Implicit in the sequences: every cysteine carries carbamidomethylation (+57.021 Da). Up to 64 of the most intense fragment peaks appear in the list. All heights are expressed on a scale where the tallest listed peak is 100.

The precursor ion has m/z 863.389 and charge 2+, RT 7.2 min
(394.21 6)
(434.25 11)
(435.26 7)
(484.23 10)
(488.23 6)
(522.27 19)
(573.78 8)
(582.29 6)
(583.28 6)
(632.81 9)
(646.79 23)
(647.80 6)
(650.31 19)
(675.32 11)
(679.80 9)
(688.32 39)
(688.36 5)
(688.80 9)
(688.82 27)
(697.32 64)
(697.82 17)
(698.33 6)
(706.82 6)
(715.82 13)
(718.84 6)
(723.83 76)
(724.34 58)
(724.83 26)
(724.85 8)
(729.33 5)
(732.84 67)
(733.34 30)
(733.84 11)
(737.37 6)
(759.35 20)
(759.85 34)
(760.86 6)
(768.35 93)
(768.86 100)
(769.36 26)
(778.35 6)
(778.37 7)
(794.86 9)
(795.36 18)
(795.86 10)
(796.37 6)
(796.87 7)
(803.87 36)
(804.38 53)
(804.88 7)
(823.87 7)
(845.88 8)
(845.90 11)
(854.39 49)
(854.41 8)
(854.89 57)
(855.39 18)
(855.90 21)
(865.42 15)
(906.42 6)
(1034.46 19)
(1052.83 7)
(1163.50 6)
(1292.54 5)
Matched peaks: b3 = 394.21 | y5 = 434.25 | b4 = 522.27 | b10^2+ = 646.79 | b5 = 650.31 | b11^2+ = 697.32 | b12^2+ = 732.84 | b13^2+ = 768.35 | b6 = 778.37 | b14^2+ = 803.87 | precursor-H2O^2+ = 854.39 | b7 = 906.42 | b8 = 1034.46 | b9 = 1163.50 | b10 = 1292.54
Top hit: HQQQQQQQEETAAAT [confident, 99%]
Mods: none | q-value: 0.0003 | Measured neutral mass: 1724.763 Da | Termini: one end was not made by the enzyme | Stretches of unproven order: H1-Q3

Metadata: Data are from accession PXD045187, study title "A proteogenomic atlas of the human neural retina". Origin (species): Homo sapiens. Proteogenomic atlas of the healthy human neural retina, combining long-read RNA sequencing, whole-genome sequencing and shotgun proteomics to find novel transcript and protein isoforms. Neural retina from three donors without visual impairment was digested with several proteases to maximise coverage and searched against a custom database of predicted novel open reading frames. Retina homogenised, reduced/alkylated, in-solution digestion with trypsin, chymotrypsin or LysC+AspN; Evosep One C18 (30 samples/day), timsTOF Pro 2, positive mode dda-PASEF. Sample conditions: material: neural retina; clinical group: healthy (no visual impairment). Protease: chymotrypsin. Recorded on timsTOF Pro 2. Expect fragment mass errors of up to 0.5 m/z.